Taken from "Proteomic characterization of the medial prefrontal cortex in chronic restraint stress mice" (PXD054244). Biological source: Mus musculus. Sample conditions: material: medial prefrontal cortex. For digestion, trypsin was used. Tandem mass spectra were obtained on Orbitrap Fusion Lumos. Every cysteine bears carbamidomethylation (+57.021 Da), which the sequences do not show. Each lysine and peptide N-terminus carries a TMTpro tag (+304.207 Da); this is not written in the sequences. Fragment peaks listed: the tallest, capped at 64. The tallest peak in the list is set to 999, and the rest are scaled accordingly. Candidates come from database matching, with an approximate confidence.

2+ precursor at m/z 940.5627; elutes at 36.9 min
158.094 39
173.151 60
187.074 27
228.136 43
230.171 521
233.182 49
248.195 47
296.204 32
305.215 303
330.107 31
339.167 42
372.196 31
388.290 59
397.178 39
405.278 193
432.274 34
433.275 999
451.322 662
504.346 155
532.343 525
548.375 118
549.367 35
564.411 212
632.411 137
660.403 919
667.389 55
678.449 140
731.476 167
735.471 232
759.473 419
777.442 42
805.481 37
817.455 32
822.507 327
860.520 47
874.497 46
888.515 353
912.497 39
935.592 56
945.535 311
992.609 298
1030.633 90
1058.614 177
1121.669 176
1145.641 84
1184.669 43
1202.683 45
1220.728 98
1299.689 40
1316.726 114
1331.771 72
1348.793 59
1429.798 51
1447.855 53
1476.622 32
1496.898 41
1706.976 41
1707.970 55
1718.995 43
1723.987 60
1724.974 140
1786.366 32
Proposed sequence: QVQVEGLSGNIK (prob. 0.99)
PTMs: only the fixed ones
Formula: C70[13C]14H144N18[15N]4O25
Share of listed intensity explained: 81%
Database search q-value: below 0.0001
Neutral mass: 1879.111 Da
Residues whose order the peaks leave open: none
Peak labels: 451.322 is y1; 564.411 is y2; 678.449 is y3; 735.471 is y4; 822.507 is y5; 935.592 is y6; 992.609 is y7; 1121.669 is y8; 1220.728 is y9; 1348.793 is y10; 1447.855 is y11; 433.275 is b1; 532.343 is b2; 660.403 is b3; 759.473 is b4; 888.515 is b5; 945.535 is b6; 1058.614 is b7; 1145.641 is b8; 1202.683 is b9; 1316.726 is b10; 1429.798 is b11; 805.481 is y5-NH3; 1331.771 is y10-NH3; 1184.669 is b9-H2O; 1299.689 is b10-NH3; 405.278 is a1; 504.346 is a2; 632.411 is a3; 731.476 is a4; 860.520 is a5; 1030.633 is a7; 187.074 is int EG; 228.136 is int VQ; 305.215 is tag ion